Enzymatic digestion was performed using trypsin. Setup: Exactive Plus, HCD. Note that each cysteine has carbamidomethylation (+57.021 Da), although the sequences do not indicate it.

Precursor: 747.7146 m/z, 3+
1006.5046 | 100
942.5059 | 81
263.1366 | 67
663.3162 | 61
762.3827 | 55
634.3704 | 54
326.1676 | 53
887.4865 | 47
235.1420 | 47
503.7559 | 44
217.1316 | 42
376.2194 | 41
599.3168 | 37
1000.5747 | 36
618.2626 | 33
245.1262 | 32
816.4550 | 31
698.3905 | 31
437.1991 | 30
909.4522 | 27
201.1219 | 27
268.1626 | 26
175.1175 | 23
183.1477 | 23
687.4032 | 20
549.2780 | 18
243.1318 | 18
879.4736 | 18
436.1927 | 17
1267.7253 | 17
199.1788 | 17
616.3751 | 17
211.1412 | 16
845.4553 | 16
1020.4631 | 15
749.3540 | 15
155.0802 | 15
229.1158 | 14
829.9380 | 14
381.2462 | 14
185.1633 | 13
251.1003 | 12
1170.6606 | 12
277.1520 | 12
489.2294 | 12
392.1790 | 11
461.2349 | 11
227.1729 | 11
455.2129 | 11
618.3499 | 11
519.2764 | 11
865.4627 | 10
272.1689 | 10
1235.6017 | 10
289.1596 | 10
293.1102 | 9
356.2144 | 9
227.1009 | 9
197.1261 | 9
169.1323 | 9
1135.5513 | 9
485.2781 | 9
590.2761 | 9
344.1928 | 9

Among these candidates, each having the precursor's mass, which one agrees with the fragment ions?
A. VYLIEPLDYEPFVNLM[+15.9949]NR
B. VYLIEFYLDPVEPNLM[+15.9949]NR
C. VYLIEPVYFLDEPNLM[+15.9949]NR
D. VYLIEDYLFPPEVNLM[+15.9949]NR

The answer is VYLIEPLDYEPFVNLM[+15.9949]NR, option A.

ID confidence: 99%
Annotation:
175.12 → y1
235.14 → a2
245.13 → b2-18
263.14 → b2
289.16 → y2
326.17 → internal PLD
344.19 → internal PFV
356.21 → internal LIE
376.22 → b3
392.18 → internal LDY
436.19 → y3
455.21 → internal EPLD
485.28 → y4-64
489.23 → internal PLDY
503.76 → y8(2+)
519.28 → internal YLIE
549.28 → y4
599.32 → y5-64
618.35 → b5
663.32 → y5
698.39 → y6-64
762.38 → y6
845.46 → y7-64
909.45 → y7
942.51 → y8-64
1006.50 → y8
1135.55 → y9
1235.60 → b10